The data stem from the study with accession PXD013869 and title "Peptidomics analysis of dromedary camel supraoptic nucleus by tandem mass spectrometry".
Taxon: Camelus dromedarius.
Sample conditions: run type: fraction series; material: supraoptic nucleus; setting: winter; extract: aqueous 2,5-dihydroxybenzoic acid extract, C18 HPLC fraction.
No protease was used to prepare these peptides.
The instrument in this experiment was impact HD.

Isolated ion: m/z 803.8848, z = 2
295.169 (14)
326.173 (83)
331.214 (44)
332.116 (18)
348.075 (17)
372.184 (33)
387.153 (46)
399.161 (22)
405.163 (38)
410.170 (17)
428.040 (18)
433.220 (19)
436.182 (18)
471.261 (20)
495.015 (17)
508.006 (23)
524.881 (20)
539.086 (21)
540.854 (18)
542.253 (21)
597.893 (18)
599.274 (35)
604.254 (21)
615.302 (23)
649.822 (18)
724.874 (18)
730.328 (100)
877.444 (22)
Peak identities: int. PLD 326.173, b4-H2O 387.153, b4 405.163, b6 615.302, b7 730.328, y8 877.444
Best hit: TSSEPLDPTEVGDLF
Estimated probability: 60%
Other contenders: something else [40%]
Precursor neutral mass: 1605.755 Da